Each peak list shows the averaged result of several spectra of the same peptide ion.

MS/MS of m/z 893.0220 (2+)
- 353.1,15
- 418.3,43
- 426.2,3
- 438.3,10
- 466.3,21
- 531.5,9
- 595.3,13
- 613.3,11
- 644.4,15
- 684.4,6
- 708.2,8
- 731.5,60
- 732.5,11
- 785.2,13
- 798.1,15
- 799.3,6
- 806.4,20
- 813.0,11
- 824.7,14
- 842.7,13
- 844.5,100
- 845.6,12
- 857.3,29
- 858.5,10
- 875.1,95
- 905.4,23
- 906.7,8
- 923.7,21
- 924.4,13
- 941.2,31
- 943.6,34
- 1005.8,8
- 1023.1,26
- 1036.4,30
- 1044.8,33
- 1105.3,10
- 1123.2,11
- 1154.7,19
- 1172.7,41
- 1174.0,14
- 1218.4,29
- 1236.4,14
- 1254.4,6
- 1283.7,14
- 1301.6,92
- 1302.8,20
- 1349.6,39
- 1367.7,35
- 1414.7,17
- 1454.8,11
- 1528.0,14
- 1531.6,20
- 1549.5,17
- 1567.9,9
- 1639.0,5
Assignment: EQLIEQTVISLISIAK
Confidence: 0.99
Elemental formula: C80H141N19O26
Theoretical neutral mass: 1784.0295 Da
Intensity explained: 62%
Cleavages seen: 13 of 15
Protein's organism: Schizosaccharomyces pombe
Ion assignments: b3-H2O = 353.1, y4 = 418.3, b4-H2O = 466.3, y5 = 531.5, b5-H2O = 595.3, b5 = 613.3, y6 = 644.4, y13^2 = 708.2, y7 = 731.5, y7+i = 732.5, y8 = 844.5, y8+i = 845.6, b8-NH3 = 924.4, b8 = 941.2, y9 = 943.6, b9-H2O = 1036.4, y10 = 1044.8, y11-H2O = 1154.7, y11 = 1172.7, b11 = 1254.4, y12-H2O = 1283.7, y12 = 1301.6, b12-H2O = 1349.6, b12 = 1367.7, y13 = 1414.7, b13 = 1454.8, y14 = 1528.0, b14 = 1567.9

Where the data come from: The sample originates from Schizosaccharomyces pombe. Fragmentation = CID. Expect fragment mass errors of up to 0.5 m/z.